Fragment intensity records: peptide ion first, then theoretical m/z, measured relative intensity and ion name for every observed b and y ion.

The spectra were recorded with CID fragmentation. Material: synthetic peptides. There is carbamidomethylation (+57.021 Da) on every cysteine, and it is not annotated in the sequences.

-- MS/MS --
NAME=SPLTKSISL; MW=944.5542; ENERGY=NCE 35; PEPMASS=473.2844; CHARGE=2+
m/z (Th)  RA [%]    label
=============================
132.102   1         y1
185.092   23        b2
219.134   46        y2
264.163   1         b5^2+
274.176   1         y5^2+
298.176   27        b3
307.679   1         b6^2+
332.218   3         y3
364.221   2         b7^2+
381.242   48        y7^2+
399.224   40        b4
407.737   15        b8^2+
419.250   4         y4
429.768   95        y8^2+
527.319   8         b5
547.345   45        y5
614.351   7         b6
648.393   100       y6
727.435   41        b7
761.477   73        y7
814.467   39        b8
858.529   1         y8

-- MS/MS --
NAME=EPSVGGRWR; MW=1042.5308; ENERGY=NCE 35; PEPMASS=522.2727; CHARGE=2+
m/z (Th)  RA [%]    label
=============================
175.119   2         y1
227.103   1         b2
314.135   1         b3
316.175   1         y5^2+
342.177   1         b7^2+
361.198   2         y2
365.709   1         y6^2+
409.225   7         y7^2+
413.203   1         b4
435.217   1         b8^2+
457.751   100       y8^2+
470.225   1         b5
517.299   1         y3
527.246   1         b6
574.321   1         y4
631.342   2         y5
683.347   1         b7
730.411   1         y6
817.443   1         y7
869.426   2         b8
914.495   1         y8

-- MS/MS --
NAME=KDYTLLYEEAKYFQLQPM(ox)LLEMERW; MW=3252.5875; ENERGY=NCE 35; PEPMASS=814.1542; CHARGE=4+
m/z (Th)  RA [%]    label
=============================
244.129   1         b2
311.144   1         y4^2+
311.166   1         b5^2+
361.198   3         y2
367.708   1         b6^2+
407.193   1         b3
449.239   1         b7^2+
488.750   1         y7^2+
490.241   4         y3
506.589   1         b12^3+
513.761   1         b8^2+
562.267   1         y8^2+
578.282   1         b9^2+
598.298   4         b14^3+
610.794   83        y9^2+
613.801   1         b10^2+
621.281   10        y4
621.324   10        b5
635.993   8         b15^3+
674.823   1         y10^2+
676.674   1         y15^3+
677.848   2         b11^2+
700.353   1         y16^3+
731.365   2         y11^2+
734.408   4         b6
743.367   1         y17^3+
750.324   16        y5
759.380   3         b12^2+
760.042   6         b18^3+
786.382   1         y18^3+
795.394   2         y12^2+
797.736   5         b19^3+
832.914   4         b13^2+
863.408   8         y6
868.929   1         y13^2+
896.943   44        b14^2+
897.472   44        b7
916.125   1         y21^3+
949.808   1         y22^3+
950.460   1         y14^2+
953.485   17        b15^2+
976.492   5         y7
1004.162  1         y23^3+
1014.508  1         y15^2+
1017.173  100       b24^3+
1017.515  100       b16^2+
1026.514  2         b8
1042.505  5         y24^3+
1050.026  1         y16^2+
1114.548  1         y17^2+
1123.527  1         y8
1139.559  4         b18^2+
1155.557  1         b9
1179.069  1         y18^2+
1196.101  6         b19^2+
1220.580  23        y9
1226.594  1         b10
1260.601  1         y19^2+
1317.143  2         y20^2+
1317.164  2         b21^2+
1348.639  1         y10
1354.689  1         b11
1382.684  1         b22^2+
1461.723  1         y11
1517.752  1         b12
1525.256  1         b24^2+
1664.821  1         b13
1792.879  1         b14
1905.963  1         b15

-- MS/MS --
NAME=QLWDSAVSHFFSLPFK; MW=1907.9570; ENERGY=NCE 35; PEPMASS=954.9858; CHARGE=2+
m/z (Th)  RA [%]    label
=============================
294.181   3         y2
391.234   81        y3
428.229   13        b3
504.318   27        y4
543.256   7         b4
555.293   8         y9^2+
586.280   50        b10^2+
591.350   23        y5
630.288   14        b5
640.345   13        y11^2+
683.861   100       y12^2+
701.325   23        b6
703.330   11        b12^2+
738.419   42        y6
741.375   29        y13^2+
800.394   17        b7
808.399   41        b14^2+
834.414   82        y14^2+
881.933   50        b15^2+
885.487   45        y7
887.426   27        b8
1022.546  41        y8
1024.485  11        b9
1109.578  93        y9
1171.553  11        b10
1208.646  47        y10
1279.683  36        y11
1318.621  11        b11
1366.715  44        y12
1405.654  5         b12
1481.742  27        y13
1518.738  44        b13
1615.790  2         b14
1667.822  35        y14
1762.859  72        b15
1780.906  19        y15